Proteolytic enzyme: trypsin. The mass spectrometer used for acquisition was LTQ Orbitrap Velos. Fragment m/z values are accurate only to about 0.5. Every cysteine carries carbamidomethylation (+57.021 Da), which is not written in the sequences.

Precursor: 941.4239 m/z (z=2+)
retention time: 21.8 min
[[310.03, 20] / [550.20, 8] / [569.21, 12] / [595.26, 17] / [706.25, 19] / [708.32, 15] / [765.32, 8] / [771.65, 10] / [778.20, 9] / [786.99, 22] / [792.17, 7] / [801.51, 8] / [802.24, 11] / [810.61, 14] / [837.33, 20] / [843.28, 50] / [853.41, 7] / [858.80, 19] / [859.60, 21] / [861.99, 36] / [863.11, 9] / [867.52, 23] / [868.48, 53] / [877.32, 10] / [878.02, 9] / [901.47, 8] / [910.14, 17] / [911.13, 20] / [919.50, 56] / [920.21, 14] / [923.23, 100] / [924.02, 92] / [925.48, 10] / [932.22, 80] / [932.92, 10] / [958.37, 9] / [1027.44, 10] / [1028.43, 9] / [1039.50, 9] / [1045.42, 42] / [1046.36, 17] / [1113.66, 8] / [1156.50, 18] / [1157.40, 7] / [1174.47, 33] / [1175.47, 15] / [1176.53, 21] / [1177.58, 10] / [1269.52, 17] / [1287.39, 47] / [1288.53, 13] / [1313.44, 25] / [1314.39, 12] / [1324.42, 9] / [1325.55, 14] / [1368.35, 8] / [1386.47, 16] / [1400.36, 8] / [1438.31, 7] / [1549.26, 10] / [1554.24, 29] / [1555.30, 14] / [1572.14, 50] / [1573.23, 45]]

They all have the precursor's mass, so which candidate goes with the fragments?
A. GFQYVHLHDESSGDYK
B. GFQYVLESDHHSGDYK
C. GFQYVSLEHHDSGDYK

B, which is GFQYVLESDHHSGDYK.

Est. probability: 0.99
Explained peaks: y2+ = 310.03 | y5+ = 569.21 | b5+ = 595.26 | y6+ = 706.25 | b6+ = 708.32 | b14++ = 786.99 | b7+ = 837.33 | y7+ = 843.28 | b15++ = 868.48 | precursor-H2O++ = 932.22 | y8+ = 958.37 | y9-H2O+ = 1027.44 | b9+ = 1039.50 | y9+ = 1045.42 | y9+ 13C = 1046.36 | y10+ = 1174.47 | y10+ 13C = 1175.47 | b10+ = 1176.53 | b10+ 13C = 1177.58 | y11-H2O+ = 1269.52 | y11+ = 1287.39 | y11+ 13C = 1288.53 | b11+ = 1313.44 | b11+ 13C = 1314.39 | y12+ = 1386.47 | b12+ = 1400.36